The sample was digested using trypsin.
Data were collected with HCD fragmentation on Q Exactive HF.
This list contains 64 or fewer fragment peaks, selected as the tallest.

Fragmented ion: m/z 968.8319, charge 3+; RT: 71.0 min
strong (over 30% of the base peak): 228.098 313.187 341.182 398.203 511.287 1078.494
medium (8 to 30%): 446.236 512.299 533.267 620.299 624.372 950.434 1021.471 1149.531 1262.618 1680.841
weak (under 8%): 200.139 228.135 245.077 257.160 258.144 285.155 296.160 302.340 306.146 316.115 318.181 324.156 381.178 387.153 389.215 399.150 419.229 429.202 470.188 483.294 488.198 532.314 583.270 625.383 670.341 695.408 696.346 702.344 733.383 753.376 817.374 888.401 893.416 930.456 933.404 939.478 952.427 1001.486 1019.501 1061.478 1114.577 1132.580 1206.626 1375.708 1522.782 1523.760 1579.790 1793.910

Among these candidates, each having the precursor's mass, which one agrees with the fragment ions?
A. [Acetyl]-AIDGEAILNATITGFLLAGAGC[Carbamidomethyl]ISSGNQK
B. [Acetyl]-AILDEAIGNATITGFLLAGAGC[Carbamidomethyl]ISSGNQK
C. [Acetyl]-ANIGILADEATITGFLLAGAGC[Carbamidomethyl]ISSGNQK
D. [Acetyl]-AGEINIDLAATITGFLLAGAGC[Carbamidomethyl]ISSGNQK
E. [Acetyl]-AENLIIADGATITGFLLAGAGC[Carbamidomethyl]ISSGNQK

[Acetyl]-ANIGILADEATITGFLLAGAGC[Carbamidomethyl]ISSGNQK, choice C.

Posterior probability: 0.99
Ion assignments:
int(NI-CO) 200.139
b2 228.098
int(NI) 228.135
int(DE) 245.077
y2-H2O 257.160
y2-NH3 258.144
int(NIG) 285.155
int(TGF) 306.146
a3 313.187
int(ADE) 316.115
int(GFL) 318.181
b3-NH3 324.156
b3 341.182
b4-NH3 381.178
int(ADEA) 387.153
y3 389.215
b4 398.203
int(ITGF) 419.229
y4 446.236
a5 483.294
b5 511.287
y5 533.267
y6 620.299
b6 624.372
b7 695.408
y7 733.383
y15-NH3²⁺ 753.376
y8 893.416
y9-NH3 933.404
b9 939.478
y9 950.434
y10 1021.471
y11 1078.494
y12 1149.531
b12-H2O 1206.626
y13 1262.618
y14 1375.708
y16 1579.790
y17 1680.841
y18 1793.910